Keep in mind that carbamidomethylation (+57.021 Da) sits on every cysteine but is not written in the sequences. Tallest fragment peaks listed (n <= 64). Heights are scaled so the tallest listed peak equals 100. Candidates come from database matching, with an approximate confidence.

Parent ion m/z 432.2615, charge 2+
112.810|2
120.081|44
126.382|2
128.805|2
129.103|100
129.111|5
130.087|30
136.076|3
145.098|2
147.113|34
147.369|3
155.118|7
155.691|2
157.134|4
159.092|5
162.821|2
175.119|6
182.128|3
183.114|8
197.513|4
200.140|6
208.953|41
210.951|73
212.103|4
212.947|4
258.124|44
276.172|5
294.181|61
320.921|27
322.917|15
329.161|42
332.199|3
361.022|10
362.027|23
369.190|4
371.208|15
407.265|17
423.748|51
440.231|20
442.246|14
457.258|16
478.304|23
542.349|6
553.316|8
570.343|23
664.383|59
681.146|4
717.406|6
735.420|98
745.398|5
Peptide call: KAWAIFK
Reliability: moderate
Alternative assignments: KAWALFK (very weak)
Leucine and isoleucine cannot be told apart here.
Observed mass: 862.508 Da
Peak annotations (best match): {"y1+": 147.113, "y2+": 294.181, "y3+": 407.265, "y4+": 478.304, "y5+": 664.383, "y6+": 735.420, "b2+": 200.140, "b4+": 457.258, "b5+": 570.343, "b6+": 717.406, "y1-H2O+": 129.103, "y1-NH3+": 130.087, "y2-H2O+": 276.172, "b2-H2O+": 182.128, "b2-NH3+": 183.114, "b3-NH3+": 369.190, "b4-NH3+": 440.231, "b5-NH3+": 553.316, "a5+": 542.349, "prec-NH3++": 423.748, "int AW": 258.124, "int AWA": 329.161, "int AIF": 332.199, "int WAI": 371.208, "int AWAI": 442.246, "imm. F": 120.081, "imm. W": 159.092}

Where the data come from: The analysed material came from Homo sapiens. The data were collected using HCD fragmentation.